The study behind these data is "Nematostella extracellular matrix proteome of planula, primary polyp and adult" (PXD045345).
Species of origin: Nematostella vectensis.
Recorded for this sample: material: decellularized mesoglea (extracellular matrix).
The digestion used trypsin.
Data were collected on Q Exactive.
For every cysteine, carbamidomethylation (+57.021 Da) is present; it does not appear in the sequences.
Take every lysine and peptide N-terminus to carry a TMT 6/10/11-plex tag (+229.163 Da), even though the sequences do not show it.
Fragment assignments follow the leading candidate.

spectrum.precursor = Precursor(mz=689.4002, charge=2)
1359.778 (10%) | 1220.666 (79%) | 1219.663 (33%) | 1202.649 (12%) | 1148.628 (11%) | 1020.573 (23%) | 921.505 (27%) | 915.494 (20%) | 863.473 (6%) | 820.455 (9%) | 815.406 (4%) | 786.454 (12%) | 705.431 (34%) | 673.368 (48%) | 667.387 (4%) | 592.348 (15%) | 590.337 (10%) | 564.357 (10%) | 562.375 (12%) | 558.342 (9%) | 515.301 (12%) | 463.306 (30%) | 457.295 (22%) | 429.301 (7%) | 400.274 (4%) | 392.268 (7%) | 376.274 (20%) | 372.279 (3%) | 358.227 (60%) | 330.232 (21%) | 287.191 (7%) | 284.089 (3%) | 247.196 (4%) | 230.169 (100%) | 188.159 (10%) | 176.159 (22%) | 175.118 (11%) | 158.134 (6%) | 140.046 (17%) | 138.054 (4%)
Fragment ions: 376.274 [y1 +K] | 463.306 [y2 +S] | 592.348 [y3 +E] | 705.431 [y4 +I] | 820.455 [y5 +D] | 921.505 [y6 +T] | 1020.573 [y7 +V] | 358.227 [b1 +Q] | 457.295 [b2 +V] | 558.342 [b3 +T] | 673.368 [b4 +D] | 786.454 [b5 +I] | 915.494 [b6 +E] | 330.232 [a1] | 429.301 [a2] | 230.169 [tag ion]
Top hit: QVTDIESK
Conf.: confident, 99%
Modifications: only the fixed ones
Elemental formula: C54[13C]8H106N12[15N]2O20
Theoretical neutral mass: 1376.7917 Da
Precursor mass error: -4.2 ppm
Intensity explained: 60%
Protein match: Uncharacterized protein (NEMVEDRAFT_v1g134994, A7SW91)
Location: 159-166